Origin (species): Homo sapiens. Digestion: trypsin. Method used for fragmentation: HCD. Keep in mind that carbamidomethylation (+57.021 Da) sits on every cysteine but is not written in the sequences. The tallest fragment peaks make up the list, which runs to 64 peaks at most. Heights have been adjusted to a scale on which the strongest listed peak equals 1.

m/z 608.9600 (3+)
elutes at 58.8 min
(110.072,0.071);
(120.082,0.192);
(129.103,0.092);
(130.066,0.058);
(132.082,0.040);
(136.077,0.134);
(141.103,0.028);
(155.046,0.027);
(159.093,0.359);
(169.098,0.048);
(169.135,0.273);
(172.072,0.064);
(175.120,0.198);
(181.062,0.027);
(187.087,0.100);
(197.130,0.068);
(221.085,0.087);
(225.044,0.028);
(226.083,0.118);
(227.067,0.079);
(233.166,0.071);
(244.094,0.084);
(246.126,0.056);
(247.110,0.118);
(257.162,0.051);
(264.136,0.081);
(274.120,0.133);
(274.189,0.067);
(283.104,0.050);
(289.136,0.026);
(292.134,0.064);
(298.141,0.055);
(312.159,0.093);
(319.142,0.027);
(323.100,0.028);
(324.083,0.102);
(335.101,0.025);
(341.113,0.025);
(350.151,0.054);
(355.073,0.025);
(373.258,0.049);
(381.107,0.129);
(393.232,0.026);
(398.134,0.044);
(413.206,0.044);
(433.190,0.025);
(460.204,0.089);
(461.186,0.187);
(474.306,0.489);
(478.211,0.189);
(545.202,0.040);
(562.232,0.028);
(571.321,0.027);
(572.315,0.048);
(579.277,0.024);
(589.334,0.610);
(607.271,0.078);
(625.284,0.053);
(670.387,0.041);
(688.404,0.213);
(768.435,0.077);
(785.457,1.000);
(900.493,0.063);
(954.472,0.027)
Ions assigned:
ion	m/z
F immonium	120.082
Y immonium	136.077
W immonium	159.093
int PV-CO	169.135
y1	175.120
int PV	197.130
int N(deam)Q	244.094
y2-NH3	257.162
a2	264.136
b2-H2O	274.120
y2	274.189
b2	292.134
int DPV	312.159
int YW	350.151
y3	373.258
y7(2+)	393.232
int PVDT	413.206
b3-H2O	460.204
b3-NH3	461.186
y4	474.306
b3	478.211
y5-H2O	571.321
y5	589.334
b4-H2O	607.271
b4	625.284
y6-H2O	670.387
y6	688.404
y7-NH3	768.435
y7	785.457
y8	900.493
Hits:
  QYWFGN(deam)QDPVDTVVR (confidence 60%)
  QYWFGNQ(deam)DPVDTVVR (confidence 40%)
The fragments leave the site open.
Protein: Zinc finger FYVE domain-containing protein 1 (ZFYVE1, Q9HBF4)
Residues: 522-536
Measured neutral mass: 1823.858 Da